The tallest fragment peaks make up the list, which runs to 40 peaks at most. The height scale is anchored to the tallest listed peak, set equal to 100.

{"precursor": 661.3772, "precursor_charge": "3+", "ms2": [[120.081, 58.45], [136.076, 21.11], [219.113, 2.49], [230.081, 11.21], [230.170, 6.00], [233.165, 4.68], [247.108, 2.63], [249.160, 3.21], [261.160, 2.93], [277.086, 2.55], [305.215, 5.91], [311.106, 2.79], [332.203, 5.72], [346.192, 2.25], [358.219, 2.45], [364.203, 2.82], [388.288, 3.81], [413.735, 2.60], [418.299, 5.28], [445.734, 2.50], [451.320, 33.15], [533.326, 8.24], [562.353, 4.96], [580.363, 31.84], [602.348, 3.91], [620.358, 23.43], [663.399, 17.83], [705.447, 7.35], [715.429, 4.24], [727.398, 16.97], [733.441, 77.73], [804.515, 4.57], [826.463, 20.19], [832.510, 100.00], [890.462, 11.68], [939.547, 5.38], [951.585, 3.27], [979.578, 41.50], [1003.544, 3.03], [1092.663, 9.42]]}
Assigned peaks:
y_1 +K[TMTpro] 451.320
y_2 +E 580.363
y_3 +M[Oxidation] 727.398
y_3^2 364.203
y_4 +Y 890.462
y_4^2 445.734
y_5 +L 1003.544
b_1 +[TMTpro]-L 418.299
b_2 +D 533.326
b_3 +S 620.358
b_4 +L 733.441
b_5 +V 832.510
b_6 +F 979.578
b_7 +L 1092.663
y_2-18 562.353
y_3-64 663.399
y_3-64^2 332.203
y_4-64 826.463
y_4-64^2 413.735
y_5-64 939.547
b_3-18 602.348
b_4-18 715.429
a_4 705.447
a_5 804.515
a_6 951.585
FL-28 internal 233.165
FL internal 261.160
M[Oxidation]E internal 277.086
YM[Oxidation] internal 311.106
imm. F 120.081
imm. Y 136.076
whole tag 305.215
Top hit: [TMTpro]-LDSLVFLYM[Oxidation]EK[TMTpro]
Estimated confidence: confident, 99%
Chemical formula: C80[13C]14H150N14[15N]4O25S; Calculated monoisotopic mass: 1981.1091 Da; Mass error: +0.3 ppm; Matched intensity: 94%; Bond coverage: 10 of 10; From protein: Prolargin isoform X1 (PRELP, A0A9F5ITW7); Residues: 174-184; Organism: Python bivittatus; Order not shown by the fragments: none

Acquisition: The biological material was derived from Python bivittatus. Sample conditions: material: heart ventricle tissue; mixed: pooled feeding timepoints (TMT multiplex). Protease used: trypsin. The instrument used was Q Exactive HF-X. Peaks come from MaxQuant's processed lists, in which most multiply charged fragments are given as 1+.